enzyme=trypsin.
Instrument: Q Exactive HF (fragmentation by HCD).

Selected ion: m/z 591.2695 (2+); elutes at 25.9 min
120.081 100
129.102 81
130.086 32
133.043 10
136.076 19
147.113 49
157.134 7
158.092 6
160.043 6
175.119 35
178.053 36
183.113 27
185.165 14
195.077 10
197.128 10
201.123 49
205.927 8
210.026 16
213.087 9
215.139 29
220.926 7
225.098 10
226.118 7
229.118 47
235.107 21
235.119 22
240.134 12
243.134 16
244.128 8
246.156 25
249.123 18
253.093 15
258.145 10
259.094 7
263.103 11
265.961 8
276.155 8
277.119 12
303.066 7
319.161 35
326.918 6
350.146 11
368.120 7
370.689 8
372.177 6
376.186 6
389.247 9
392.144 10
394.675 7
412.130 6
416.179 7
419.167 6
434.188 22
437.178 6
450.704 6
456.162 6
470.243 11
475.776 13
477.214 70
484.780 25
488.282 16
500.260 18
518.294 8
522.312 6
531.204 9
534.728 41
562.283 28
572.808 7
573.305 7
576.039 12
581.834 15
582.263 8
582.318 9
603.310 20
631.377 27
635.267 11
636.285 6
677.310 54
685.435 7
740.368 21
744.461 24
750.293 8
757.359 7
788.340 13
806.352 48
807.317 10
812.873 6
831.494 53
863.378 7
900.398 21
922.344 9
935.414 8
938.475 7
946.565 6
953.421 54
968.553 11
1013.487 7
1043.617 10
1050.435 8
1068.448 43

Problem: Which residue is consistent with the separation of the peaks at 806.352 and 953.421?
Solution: Peak-to-peak difference 147.069; matches phenylalanine (F), residue mass 147.068.

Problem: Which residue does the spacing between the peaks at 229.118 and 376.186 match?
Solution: Gap of 147.068 observed, consistent with residue mass 147.068 for phenylalanine (F).

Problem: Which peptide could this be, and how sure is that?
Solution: LDFEDKDGDK
Reliability: near certain, 99%

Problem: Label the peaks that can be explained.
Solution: 147.113 y1, 319.161 y3, 434.188 y4, 562.283 y5, 677.310 y6, 806.352 y7, 953.421 y8, 477.214 y8 2+, 1068.448 y9, 534.728 y9 2+, 229.118 b2, 376.186 b3, 863.378 b7, 129.102 y1-H2O, 130.086 y1-NH3, 244.128 y2-H2O, 416.179 y4-H2O, 788.340 y7-H2O, 394.675 y7-H2O 2+, 935.414 y8-H2O, 1050.435 y9-H2O, 201.123 a2, 582.263 precursor-H2O 2+, 235.107 internal DF-CO, 249.123 internal FE-CO, 263.103 internal DF, 277.119 internal FE, 392.144 internal DFE, 120.081 imm F

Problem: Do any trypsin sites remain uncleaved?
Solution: 1, located after K6.

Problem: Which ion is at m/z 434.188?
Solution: The ion y4 gives the peak at m/z 434.188; it corresponds to the last 4 residues (DGDK), charge 1+.

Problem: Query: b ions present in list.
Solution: b2, b3 and b7.